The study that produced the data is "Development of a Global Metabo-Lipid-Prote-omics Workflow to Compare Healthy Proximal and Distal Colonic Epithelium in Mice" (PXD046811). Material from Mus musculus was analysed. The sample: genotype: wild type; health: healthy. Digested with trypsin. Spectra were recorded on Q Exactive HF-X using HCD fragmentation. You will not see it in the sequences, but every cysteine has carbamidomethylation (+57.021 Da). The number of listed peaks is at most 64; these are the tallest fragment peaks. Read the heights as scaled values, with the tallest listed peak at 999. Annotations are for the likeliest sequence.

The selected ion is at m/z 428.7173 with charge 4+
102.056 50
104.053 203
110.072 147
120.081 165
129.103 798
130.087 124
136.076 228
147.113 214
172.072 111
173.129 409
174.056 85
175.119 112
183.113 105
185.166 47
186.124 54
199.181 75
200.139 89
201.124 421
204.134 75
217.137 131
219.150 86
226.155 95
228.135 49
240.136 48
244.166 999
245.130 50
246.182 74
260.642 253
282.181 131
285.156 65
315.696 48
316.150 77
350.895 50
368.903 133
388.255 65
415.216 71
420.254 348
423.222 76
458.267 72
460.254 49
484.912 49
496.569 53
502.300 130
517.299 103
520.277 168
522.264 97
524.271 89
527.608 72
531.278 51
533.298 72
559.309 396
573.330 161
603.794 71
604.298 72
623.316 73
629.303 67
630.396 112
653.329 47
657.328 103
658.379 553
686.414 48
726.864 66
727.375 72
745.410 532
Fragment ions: y1 (147.113), y3 (423.222), y4 (520.277), y4++ (260.642), y8++ (522.264), y9++ (603.794), y10++ (653.329), y11++ (726.864), y11+++ (484.912), y12+++ (527.608), y1-H2O (129.103), y1-NH3 (130.087), b4-NH3++ (245.130), E immonium (102.056), M immonium (104.053), H immonium (110.072), F immonium (120.081), Y immonium (136.076), y9++ isotope (604.298)
Top hit: MKFVYKEEHPFEK [99%]
Monoisotopic mass: 1710.8440 Da
Share of listed intensity explained: 30%
Cleavages seen: 8 of 12
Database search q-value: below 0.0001
From protein: Gamma-aminobutyric acid receptor-associated protein (Gabarap, Q9DCD6)
Protein positions: 1-13
Precursor neutral mass: 1710.840 Da
Residues the ladder does not order: K6-H9, F11-E12